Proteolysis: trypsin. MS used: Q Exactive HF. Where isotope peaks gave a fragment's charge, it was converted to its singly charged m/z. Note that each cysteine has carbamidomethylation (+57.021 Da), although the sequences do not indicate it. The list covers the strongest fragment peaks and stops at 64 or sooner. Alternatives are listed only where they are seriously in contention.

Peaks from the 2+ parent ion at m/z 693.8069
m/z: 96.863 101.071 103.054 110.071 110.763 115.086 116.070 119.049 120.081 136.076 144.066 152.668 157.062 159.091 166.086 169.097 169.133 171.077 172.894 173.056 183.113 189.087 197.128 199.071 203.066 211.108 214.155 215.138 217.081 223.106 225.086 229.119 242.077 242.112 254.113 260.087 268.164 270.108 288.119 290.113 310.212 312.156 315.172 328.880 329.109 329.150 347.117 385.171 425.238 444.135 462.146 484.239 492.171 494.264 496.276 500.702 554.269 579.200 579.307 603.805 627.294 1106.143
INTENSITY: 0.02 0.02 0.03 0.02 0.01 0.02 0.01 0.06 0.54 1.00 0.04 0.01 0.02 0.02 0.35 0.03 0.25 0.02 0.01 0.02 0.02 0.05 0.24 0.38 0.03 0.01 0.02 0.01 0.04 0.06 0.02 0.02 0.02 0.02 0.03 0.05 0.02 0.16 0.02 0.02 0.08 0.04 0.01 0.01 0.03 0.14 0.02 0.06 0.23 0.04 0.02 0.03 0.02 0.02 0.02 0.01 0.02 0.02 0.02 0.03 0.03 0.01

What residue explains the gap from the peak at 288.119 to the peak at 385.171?
Measured gap 97.052 versus residue mass 97.053: a match to proline (P).

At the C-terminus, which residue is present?
Phenylalanine (F).

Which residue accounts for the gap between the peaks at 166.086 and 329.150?
Peak-to-peak difference 163.064; matches tyrosine (Y), residue mass 163.063.

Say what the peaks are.
166.09 = y1 +F | 329.15 = y2 +Y | 217.08 = b2 +DT | 288.12 = b3 +A | 385.17 = b4 +P | 484.24 = b5 +V | 199.07 = b2-H2O | 270.11 = b3-H2O | 579.31 = b6-H2O | 189.09 = a2 | 169.10 = int. AP | 169.13 = int. PV-CO | 173.06 = int. DG | 197.13 = int. PV | 203.07 = int. DS | 229.12 = int. LD | 242.08 = int. SDG-H2O | 260.09 = int. SDG | 268.16 = int. APV | 310.21 = int. PVL | 347.12 = int. SDGS | 425.24 = int. PVLD | 627.29 = int. PVLDSD | 120.08 = Imm-F | 136.08 = Imm-Y

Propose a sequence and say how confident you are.
DTAPVLDSDGSYF
Reliability: 99%

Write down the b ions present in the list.
b2, b3, b4 and b5.

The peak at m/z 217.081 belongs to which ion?
Peak at m/z 217.081, assigned b2: the first 2 residues (DT), charge 1+.

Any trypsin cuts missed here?
No site was missed.